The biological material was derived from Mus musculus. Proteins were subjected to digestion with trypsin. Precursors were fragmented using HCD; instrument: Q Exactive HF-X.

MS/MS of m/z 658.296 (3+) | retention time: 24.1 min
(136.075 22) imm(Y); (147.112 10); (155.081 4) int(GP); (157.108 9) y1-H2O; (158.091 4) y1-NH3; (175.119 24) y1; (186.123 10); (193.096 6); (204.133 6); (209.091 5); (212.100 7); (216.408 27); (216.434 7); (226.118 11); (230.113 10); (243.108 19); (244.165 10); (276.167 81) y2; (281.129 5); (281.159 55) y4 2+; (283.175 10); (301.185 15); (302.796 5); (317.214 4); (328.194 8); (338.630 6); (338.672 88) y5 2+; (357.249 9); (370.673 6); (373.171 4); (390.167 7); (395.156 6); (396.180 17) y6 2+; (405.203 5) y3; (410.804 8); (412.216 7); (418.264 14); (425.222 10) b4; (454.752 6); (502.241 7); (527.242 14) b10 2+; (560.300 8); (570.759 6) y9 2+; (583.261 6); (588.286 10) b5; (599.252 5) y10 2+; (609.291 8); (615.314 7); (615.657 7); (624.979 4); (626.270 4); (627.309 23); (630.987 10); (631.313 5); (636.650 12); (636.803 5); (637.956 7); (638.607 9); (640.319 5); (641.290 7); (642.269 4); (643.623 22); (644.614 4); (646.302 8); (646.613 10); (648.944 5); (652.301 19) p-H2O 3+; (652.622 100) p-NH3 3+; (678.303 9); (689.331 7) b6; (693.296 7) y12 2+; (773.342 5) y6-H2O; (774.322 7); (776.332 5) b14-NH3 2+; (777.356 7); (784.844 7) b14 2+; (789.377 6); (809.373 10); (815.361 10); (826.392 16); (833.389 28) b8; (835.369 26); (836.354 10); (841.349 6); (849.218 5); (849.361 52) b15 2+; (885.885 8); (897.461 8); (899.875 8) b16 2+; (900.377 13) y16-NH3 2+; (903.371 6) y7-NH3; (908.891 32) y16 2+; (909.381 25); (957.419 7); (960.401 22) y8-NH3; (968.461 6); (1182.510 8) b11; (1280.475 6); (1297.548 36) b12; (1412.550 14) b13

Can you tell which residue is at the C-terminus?
Arginine, symbol R.

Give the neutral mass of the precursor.
1971.866 Da = 3 × (m/z − 1.00728).

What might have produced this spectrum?
RGPNYTSGYGEDDRETR (confident, 99%)